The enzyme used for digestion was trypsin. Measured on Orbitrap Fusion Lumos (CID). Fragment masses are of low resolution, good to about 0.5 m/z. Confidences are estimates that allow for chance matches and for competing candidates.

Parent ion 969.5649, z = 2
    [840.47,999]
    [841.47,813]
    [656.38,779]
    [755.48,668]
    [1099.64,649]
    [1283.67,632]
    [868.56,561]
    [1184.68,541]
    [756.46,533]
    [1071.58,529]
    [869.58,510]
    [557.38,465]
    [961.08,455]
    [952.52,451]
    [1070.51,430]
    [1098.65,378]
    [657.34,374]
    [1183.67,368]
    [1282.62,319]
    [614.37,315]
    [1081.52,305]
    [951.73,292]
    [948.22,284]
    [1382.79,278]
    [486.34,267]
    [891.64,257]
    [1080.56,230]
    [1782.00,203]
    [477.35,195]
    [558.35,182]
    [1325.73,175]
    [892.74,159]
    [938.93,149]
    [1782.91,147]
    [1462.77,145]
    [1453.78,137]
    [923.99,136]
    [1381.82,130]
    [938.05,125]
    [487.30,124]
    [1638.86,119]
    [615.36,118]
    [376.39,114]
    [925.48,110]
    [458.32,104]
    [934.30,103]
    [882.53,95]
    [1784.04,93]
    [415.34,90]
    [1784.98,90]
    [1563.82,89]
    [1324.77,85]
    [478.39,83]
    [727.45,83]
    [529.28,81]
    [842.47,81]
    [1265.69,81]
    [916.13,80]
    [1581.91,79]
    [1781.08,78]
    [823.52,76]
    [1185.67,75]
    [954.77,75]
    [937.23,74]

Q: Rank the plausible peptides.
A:
1. [TMT6plex]-AGGAAVVITEPEHTK[TMT6plex]: secure

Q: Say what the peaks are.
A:
m/z 376.39: y1
m/z 477.35: y2
m/z 614.37: y3
m/z 840.47: y5
m/z 1070.51: y7
m/z 1183.67: y8
m/z 1282.62: y9
m/z 1381.82: y10
m/z 415.34: b3
m/z 486.34: b4
m/z 557.38: b5
m/z 656.38: b6
m/z 755.48: b7
m/z 868.56: b8
m/z 1098.65: b10
m/z 1324.77: b12
m/z 823.52: y5-NH3
m/z 952.52: y6-NH3
m/z 1265.69: y9-NH3
m/z 1563.82: y13-NH3
m/z 1080.56: b10-H2O
m/z 458.32: a4
m/z 529.28: a5
m/z 478.39: y2 isotope
m/z 558.35: b5 isotope
m/z 615.36: y3 isotope
m/z 657.34: b6 isotope

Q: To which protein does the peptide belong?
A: Protein RCC2 (RCC2, Q9P258), residues 78 to 92.

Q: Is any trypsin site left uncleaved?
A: No missed sites.